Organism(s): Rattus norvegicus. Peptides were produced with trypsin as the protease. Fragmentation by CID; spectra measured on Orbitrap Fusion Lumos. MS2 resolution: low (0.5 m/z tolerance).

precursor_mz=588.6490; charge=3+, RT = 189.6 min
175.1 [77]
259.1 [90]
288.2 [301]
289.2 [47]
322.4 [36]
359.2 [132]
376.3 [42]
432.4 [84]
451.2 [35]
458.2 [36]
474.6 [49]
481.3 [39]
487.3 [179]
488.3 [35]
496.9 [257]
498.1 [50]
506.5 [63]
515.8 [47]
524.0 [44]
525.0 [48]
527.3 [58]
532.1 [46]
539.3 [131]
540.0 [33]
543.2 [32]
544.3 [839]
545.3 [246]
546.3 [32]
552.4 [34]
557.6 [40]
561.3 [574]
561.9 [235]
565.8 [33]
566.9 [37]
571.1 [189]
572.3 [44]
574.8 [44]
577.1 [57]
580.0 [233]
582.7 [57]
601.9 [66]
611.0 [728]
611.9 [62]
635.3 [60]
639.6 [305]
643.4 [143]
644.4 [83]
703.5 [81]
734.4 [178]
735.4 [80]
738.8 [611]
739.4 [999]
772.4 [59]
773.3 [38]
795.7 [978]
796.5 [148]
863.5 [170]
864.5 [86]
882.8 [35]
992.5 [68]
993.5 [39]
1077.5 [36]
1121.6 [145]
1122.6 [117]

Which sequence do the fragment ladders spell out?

From precursor m/z 588.6490 and charge 3+, the neutral mass comes to 1762.925 Da.

Series: y; read from: C-terminus; start: water plus a proton (19.018):
y1 175.1: +156.1 = R
y2 288.2: +113.1 = L/I
y3 359.2: +71.0 = A
y4 487.3: +128.1 = Q
y5 544.3: +57.0 = G
y6 643.4: +99.1 = V
y7 772.4: +129.0 = E
From the last y ion up to MH+: 991.5 = an unresolved gap

b-ion series, N-terminus onward, starting at 1.007 (a proton):
b? 635.3: +634.3 = an unresolved gap
b? 734.4: +99.1 = V
b? 863.5: +129.1 = E
b? 992.5: +129.0 = E
b? 1121.6: +129.1 = E

What the steps support is [634.3]VEEEVGQALR; they leave the rest open. I and L are not distinguished.

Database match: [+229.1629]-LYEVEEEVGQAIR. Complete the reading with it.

- [+229.1629]-LYE: calculated 634.353, observed 634.3
Peptide mass: 1762.930 Da (calculated).

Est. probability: 99%
Peak assignments: 795.7 [b12++]; 544.3 [y5]; 611.0 [b8++]; 738.8 [b11++]; 561.3 [b7++]; 639.6 [b9++]; 288.2 [y2]; 496.9 [b6++]; 545.3 [y5 13C]; 487.3 [y4]; 734.4 [b4]; 863.5 [b5]; 1121.6 [b7]; 643.4 [y6]; 359.2 [y3]; 1122.6 [b7 13C]; 864.5 [b5 13C]; 432.4 [b5++]; 703.5 [b10++]; 735.4 [b4 13C]; 175.1 [y1]; 992.5 [b6]; 601.9 [b8-H2O++]; 635.3 [b3]; 772.4 [y7]; 527.3 [y5-NH3]; 515.8 [y9++]; 993.5 [b6 13C]; 773.3 [y7 13C]; 322.4 [y6++]; 451.2 [y8++]